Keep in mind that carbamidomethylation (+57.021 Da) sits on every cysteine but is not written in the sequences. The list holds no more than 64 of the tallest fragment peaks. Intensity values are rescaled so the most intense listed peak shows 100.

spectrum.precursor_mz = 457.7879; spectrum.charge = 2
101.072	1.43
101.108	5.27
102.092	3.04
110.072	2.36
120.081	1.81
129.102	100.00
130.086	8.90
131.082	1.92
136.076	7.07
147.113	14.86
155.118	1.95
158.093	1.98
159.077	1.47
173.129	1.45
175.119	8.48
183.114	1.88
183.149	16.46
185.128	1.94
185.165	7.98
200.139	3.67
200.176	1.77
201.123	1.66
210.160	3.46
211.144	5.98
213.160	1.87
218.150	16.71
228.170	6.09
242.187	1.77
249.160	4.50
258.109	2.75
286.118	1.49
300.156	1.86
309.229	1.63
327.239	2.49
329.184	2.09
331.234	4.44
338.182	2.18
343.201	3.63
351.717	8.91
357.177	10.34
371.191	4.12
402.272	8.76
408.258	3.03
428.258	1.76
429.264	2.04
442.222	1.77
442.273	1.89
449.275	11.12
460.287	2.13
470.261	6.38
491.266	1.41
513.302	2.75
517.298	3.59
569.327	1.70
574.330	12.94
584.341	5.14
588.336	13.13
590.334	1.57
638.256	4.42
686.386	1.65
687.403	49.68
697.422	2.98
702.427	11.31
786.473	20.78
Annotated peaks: 101.108 a1; 129.102 y1-H2O; 130.086 y1-NH3; 147.113 y1; 185.128 AI internal; 200.139 y2-H2O; 200.176 a2; 201.123 y2-NH3; 210.160 b2-H2O; 211.144 b2-NH3; 218.150 y2; 228.170 b2; 258.109 ADA internal; 300.156 DAI internal; 309.229 b3-H2O; 327.239 b3; 331.234 y3; 357.177 VADA internal; 371.191 ADAI internal; 402.272 y4; 449.275 prec-NH3^2+; 513.302 b5; 517.298 y5; 584.341 b6; 588.336 y6; 687.403 y7; 697.422 b7; 786.473 y8
Putative peptide: KVVADAIAK - almost certain, 99%
Modifications: none
Molecular formula: C41H75N11O12
Calculated monoisotopic mass: 913.5597 Da
Mass error: +1.7 ppm
Intensity explained: 69%
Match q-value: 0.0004
Protein: Pyruvate dehydrogenase E1 component (C7S16_1347, A0AAW9D3Y3)
Location: 877-885
Organism: Burkholderia thailandensis
Neutral mass: 913.561 Da

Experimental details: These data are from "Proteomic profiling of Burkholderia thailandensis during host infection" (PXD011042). The study covers Homo sapiens and Burkholderia thailandensis. Conditions of this sample: extract: total lysate (input); fraction: gel band 10. Enzyme: trypsin. The mass spectrometer used for acquisition was Q Exactive.